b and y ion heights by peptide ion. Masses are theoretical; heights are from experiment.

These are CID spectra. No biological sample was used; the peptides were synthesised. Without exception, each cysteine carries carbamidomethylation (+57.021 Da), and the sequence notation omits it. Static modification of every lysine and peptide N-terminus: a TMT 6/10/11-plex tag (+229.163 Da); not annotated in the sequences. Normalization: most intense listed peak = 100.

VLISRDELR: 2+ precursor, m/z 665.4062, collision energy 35
1042.609 [100%] [b7+] 913.567 [84%] [b6+] 288.203 [82%] [y2+] 417.246 [55%] [y3+]
1155.693 [22%] [b8+] 642.439 [21%] [b4+] 578.350 [15%] [b8++] 532.273 [13%] [y4+]
798.540 [12%] [b5+] 555.407 [11%] [b3+] 329.239 [7%] [b1+] 442.323 [6%] [b2+]
521.808 [6%] [b7++] 457.287 [5%] [b6++] 1001.574 [5%] [y8+] 399.774 [4%] [b5++]
775.406 [4%] [y6+] 888.490 [3%] [y7+] 501.291 [2%] [y8++] 688.374 [2%] [y5+]

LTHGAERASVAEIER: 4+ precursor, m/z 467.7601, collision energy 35
644.336 [100%] [y12++] 726.394 [33%] [b12++] 291.184 [25%] [b3++] 444.302 [25%] [b2+]
626.354 [25%] [b10++] 615.826 [23%] [y11++] 617.325 [22%] [y5+] 484.598 [20%] [b12+++]
417.246 [18%] [y3+] 661.873 [18%] [b11++] 441.584 [17%] [b11+++] 475.580 [17%] [y13+++]
417.905 [15%] [b10+++] 546.288 [14%] [y4+] 384.882 [13%] [b9+++] 319.695 [11%] [b4++]
522.293 [10%] [b13+++] 576.820 [9%] [b9++] 580.307 [9%] [y10++] 175.119 [8%] [y1+]
343.254 [6%] [b1+] 515.786 [6%] [y9++] 782.936 [6%] [b13++] 304.162 [5%] [y2+]
581.361 [5%] [b3+] 332.193 [3%] [b7+++] 355.213 [3%] [b5++] 565.307 [3%] [b14+++]
712.866 [3%] [y13++] 402.217 [2%] [y7++] 419.735 [2%] [b6++] 509.262 [2%] [y14+++]
344.193 [1%] [y9+++] 410.886 [1%] [y11+++] 716.394 [1%] [y6+] 874.463 [1%] [y8+]

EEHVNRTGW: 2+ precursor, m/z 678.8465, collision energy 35
869.438 [100%] [y7+] 488.255 [85%] [b2+] 497.767 [65%] [b6++] 625.314 [56%] [b3+]
998.480 [50%] [y8+] 359.213 [44%] [b1+] 724.383 [42%] [b4+] 633.310 [35%] [y5+]
576.802 [31%] [b8++] 732.379 [27%] [y6+] 838.426 [19%] [b5+] 419.716 [17%] [b5++]
519.267 [12%] [y4+] 363.166 [10%] [y3+] 548.291 [8%] [b7++] 499.744 [4%] [y8++]
205.097 [2%] [y1+]

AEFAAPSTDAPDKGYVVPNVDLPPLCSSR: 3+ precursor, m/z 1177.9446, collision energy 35
929.487 [100%] [y8+] 1302.173 [85%] [b21++] 1354.678 [81%] [y12+] 1089.578 [72%] [b17++]
1207.141 [71%] [y20++] 1065.583 [70%] [y17++] 1119.552 [62%] [b9+] 1040.044 [49%] [b16++]
719.393 [45%] [b5+] 816.445 [43%] [b6+] 1407.221 [37%] [y24++] 1402.669 [31%] [b12+]
1358.715 [30%] [b22++] 648.355 [25%] [b4+] 990.509 [19%] [b15++] 1453.747 [18%] [y13+]
577.318 [11%] [b3+] 1442.739 [11%] [y25++] 1551.792 [11%] [y27++] 1044.514 [10%] [y9+]
1190.589 [8%] [b10+] 1244.660 [8%] [b20++] 1552.815 [8%] [y14+] 430.250 [7%] [b2+]
880.467 [7%] [b13++] 776.911 [6%] [y14++] 908.978 [5%] [b14++] 1123.096 [5%] [y18++]
1143.583 [5%] [y10+] 1315.178 [5%] [y22++] 1478.258 [4%] [y26++] 1772.900 [4%] [y16+]
677.843 [3%] [y12++] 903.477 [3%] [b7+] 1195.126 [3%] [b19++] 1616.313 [3%] [y28++]
1679.358 [3%] [b28++] 1715.879 [3%] [y15+] 1004.525 [2%] [b8+] 1257.626 [2%] [y11+]
1264.654 [2%] [y21++] 1455.768 [2%] [b24++] 1512.310 [2%] [b25++] 1592.325 [2%] [b26++]
1980.011 [1%] [b15+]

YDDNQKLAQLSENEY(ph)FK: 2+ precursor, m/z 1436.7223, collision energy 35
623.287 [100%] [b3+] 1335.731 [97%] [b7+] 1225.534 [91%] [y7+] 1222.647 [79%] [b6+]
1406.768 [76%] [b8+] 1647.911 [75%] [b10+] 1534.827 [72%] [b9+] 1338.618 [69%] [y8+]
1125.582 [63%] [y14++] 1537.714 [57%] [y10+] 1009.459 [51%] [y5+] 508.260 [50%] [b2+]
1183.096 [48%] [y15++] 1240.609 [44%] [y16++] 1650.798 [38%] [y11+] 1863.985 [35%] [b12+]
766.374 [26%] [y3+] 523.344 [21%] [y2+] 865.389 [19%] [b5+] 1978.028 [18%] [b13+]
1249.088 [16%] [b16++] 1734.943 [16%] [b11+] 737.330 [15%] [b4+] 1054.039 [13%] [b14++]
767.917 [10%] [b9++] 1068.561 [10%] [y13++] 1175.554 [8%] [b15++] 824.459 [5%] [b10++]
895.416 [5%] [y4+] 989.518 [5%] [b13++] 1004.531 [5%] [y12++] 867.975 [3%] [b11++]
932.496 [3%] [b12++] 1138.502 [3%] [y6+] 1466.677 [1%] [y9+]

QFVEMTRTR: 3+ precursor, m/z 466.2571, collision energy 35
332.682 [100%] [y5++] 505.297 [55%] [b2+] 733.408 [51%] [b4+] 604.366 [31%] [b3+]
358.229 [26%] [b1+] 561.302 [17%] [b7++] 520.271 [15%] [y8++] 611.826 [15%] [b8++]
175.119 [10%] [y1+] 276.167 [9%] [y2+] 533.315 [6%] [y4+] 446.737 [5%] [y7++]
664.356 [5%] [y5+] 397.203 [4%] [y6++] 267.161 [3%] [y4++] 432.268 [3%] [y3+]
793.398 [3%] [y6+] 864.449 [3%] [b5+] 216.638 [1%] [y3++]

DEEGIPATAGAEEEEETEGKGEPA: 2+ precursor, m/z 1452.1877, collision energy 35
1359.138 [100%] [b22++] 773.388 [75%] [b5+] 660.304 [44%] [b4+] 1790.813 [16%] [y15+]
603.282 [15%] [b3+] 787.451 [15%] [y6+] 1266.105 [14%] [b20++] 1294.616 [11%] [b21++]
941.478 [10%] [b7+] 1017.541 [10%] [y8+] 1370.664 [10%] [b12+] 1404.669 [9%] [y11+]
1861.850 [9%] [y16+] 1962.898 [9%] [y17+] 1275.627 [8%] [y10+] 1533.712 [8%] [y12+]
474.240 [7%] [b2+] 1113.562 [7%] [b9+] 1146.584 [7%] [y9+] 1042.525 [6%] [b8+]
1499.706 [6%] [b13+] 1628.749 [6%] [b14+] 1886.834 [6%] [b16+] 1241.621 [5%] [b11+]
1407.664 [5%] [b23++] 1662.754 [5%] [y13+] 1757.792 [5%] [b15+] 1170.584 [4%] [b10+]
730.430 [3%] [y5+] 831.881 [3%] [y13++] 870.441 [3%] [b6+] 916.494 [3%] [y7+]
1733.792 [3%] [y14+] 1987.882 [2%] [b17+] 1065.997 [1%] [y19++]

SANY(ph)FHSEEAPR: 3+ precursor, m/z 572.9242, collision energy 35
688.326 [100%] [y6+] 892.380 [38%] [b5+] 515.223 [36%] [b6++] 343.209 [23%] [y3+]
601.294 [23%] [y5+] 745.312 [22%] [b4+] 723.300 [21%] [b10++] 472.251 [19%] [y4+]
502.282 [19%] [b3+] 687.782 [18%] [b9++] 825.385 [17%] [y7+] 413.196 [14%] [y7++]
623.261 [14%] [b8++] 272.172 [13%] [y2+] 558.739 [11%] [b7++] 771.827 [7%] [b11++]
665.267 [5%] [y10++] 344.667 [4%] [y6++] 700.785 [4%] [y11++] 175.119 [3%] [y1+]
388.239 [3%] [b2+] 608.245 [3%] [y9++] 317.202 [2%] [b1+] 486.730 [2%] [y8++]
972.453 [2%] [y8+] 1029.439 [1%] [b6+]

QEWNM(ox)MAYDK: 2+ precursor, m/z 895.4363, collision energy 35
376.276 [100%] [y1+] 1414.597 [60%] [b9+] 487.271 [40%] [b2+] 787.394 [40%] [b4+]
725.403 [20%] [y4+]

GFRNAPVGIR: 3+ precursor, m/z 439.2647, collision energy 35
514.796 [100%] [b8++] 571.338 [95%] [b9++] 541.346 [89%] [y5+] 515.301 [78%] [y9++]
295.684 [54%] [b3++] 352.706 [41%] [b4++] 175.119 [32%] [y1+] 345.224 [28%] [y3+]
486.285 [26%] [b7++] 388.224 [25%] [b5++] 612.383 [23%] [y6+] 271.176 [21%] [y5++]
726.426 [20%] [y7+] 444.293 [18%] [y4+] 287.192 [10%] [b1+] 1028.584 [10%] [b8+]
1029.595 [5%] [y9+] 288.203 [2%] [y2+] 590.361 [2%] [b3+] 441.767 [1%] [y8++]
775.441 [1%] [b5+]

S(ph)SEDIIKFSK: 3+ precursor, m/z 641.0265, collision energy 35
597.405 [100%] [y6++] 762.956 [34%] [y9++] 610.376 [21%] [y3+] 728.270 [19%] [b4+]
484.201 [15%] [b2+] 540.863 [15%] [y5++] 654.918 [14%] [y7++] 656.352 [11%] [b7++]
463.308 [8%] [y2+] 613.243 [8%] [b3+] 719.440 [7%] [y8++] 729.886 [7%] [b8++]
376.276 [6%] [y1+] 397.169 [6%] [b1+] 841.354 [4%] [b5+] 954.438 [3%] [b6+]
967.634 [2%] [y4+] 188.642 [1%] [y1++]

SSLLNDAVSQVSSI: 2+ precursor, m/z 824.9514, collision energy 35
1029.578 [100%] [b8+] 620.325 [37%] [y6+] 630.402 [16%] [b4+] 930.509 [16%] [b7+]
719.393 [11%] [y7+] 1116.610 [11%] [b9+] 1244.668 [11%] [b10+] 1343.737 [11%] [b11+]
517.318 [5%] [b3+] 744.445 [5%] [b5+] 859.472 [5%] [b6+] 1132.584 [5%] [y11+]
1245.668 [5%] [y12+]